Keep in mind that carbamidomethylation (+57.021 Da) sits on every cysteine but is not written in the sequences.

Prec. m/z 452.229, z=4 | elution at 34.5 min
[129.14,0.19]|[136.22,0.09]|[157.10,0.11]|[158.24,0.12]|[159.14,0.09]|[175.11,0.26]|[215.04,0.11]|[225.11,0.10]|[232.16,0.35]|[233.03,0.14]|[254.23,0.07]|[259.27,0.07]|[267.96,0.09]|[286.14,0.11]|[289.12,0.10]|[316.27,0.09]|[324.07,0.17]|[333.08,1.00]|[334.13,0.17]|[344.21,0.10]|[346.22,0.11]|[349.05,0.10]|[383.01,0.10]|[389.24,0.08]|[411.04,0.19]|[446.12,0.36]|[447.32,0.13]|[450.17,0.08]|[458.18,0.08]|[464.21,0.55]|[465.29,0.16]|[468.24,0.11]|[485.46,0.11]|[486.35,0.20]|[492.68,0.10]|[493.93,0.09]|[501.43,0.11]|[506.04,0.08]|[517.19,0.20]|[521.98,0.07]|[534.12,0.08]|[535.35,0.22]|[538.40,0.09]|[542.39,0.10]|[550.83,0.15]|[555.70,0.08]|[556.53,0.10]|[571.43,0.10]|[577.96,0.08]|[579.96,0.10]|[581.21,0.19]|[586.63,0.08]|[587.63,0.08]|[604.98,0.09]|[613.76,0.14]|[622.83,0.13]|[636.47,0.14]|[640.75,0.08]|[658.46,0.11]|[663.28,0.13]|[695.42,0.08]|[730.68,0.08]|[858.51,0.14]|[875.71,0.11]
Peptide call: VSHSGLNYKDGLAMTGR
Confidence: 99%
PTMs: none | Formula: C76H124N24O25S | Calculated mass: 1804.8890 Da | Neutral mass: 1804.887 Da
Peak annotations:
| m/z | ion |
|---|---|
| 136.22 | imm(Y) |
| 157.10 | y1-H2O |
| 175.11 | y1 |
| 232.16 | y2 |
| 324.07 | b3 |
| 333.08 | y3 |
| 411.04 | b4 or y8^2 |
| 446.12 | y4-H2O |
| 447.32 | y4-H2O isotope |
| 450.17 | b5-H2O |
| 464.21 | y4 |
| 465.29 | y4 isotope |
| 468.24 | b5 |
| 493.93 | b9^2 |
| 535.35 | y5 |
| 556.53 | y10^2 |
| 579.96 | b11^2 |
| 581.21 | b6 |
| 636.47 | b12^2 |
| 695.42 | b7 |
| 858.51 | b8 |

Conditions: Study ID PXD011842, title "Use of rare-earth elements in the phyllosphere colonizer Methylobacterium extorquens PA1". The biological material was derived from Methylorubrum extorquens PA1. The sample: strain: PA1; material: bacterial cells; setting: in planta (Arabidopsis thaliana phyllosphere). The proteins had been digested by trypsin. Acquired on Orbitrap Fusion with HCD. Low-resolution MS/MS; allow 0.5 m/z on fragment masses.